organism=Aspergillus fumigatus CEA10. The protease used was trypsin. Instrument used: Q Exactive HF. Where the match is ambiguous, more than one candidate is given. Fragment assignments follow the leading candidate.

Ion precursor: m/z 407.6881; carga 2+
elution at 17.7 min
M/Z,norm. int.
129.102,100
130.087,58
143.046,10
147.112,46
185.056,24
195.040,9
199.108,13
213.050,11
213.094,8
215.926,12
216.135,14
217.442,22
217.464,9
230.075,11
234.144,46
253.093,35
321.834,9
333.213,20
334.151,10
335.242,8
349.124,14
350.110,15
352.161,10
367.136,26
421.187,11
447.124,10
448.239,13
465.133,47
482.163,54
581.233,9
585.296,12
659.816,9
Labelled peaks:
- 147.112: y(1) +K
- 234.144: y(2) +S
- 333.213: y(3) +V
- 448.239: y(4) +D
- 585.296: y(5) +H
- 230.075: b(2) +DN
- 367.136: b(3) +H
- 482.163: b(4) +D
- 581.233: b(5) +V
- 129.102: y(1)-H2O
- 130.087: y(1)-NH3
- 216.135: y(2)-H2O
- 213.050: b(2)-NH3
- 349.124: b(3)-H2O
- 350.110: b(3)-NH3
- 465.133: b(4)-NH3
- 253.093: internal HD
- 352.161: internal HDV
First choice: DNHDVSK
Match confidence: near certain
Could also be: nothing close
Molecular formula: C32H51N11O14; Protein's organism: Aspergillus fumigatus; Precursor neutral mass: 813.362 Da; Order not shown by the fragments: D1-N2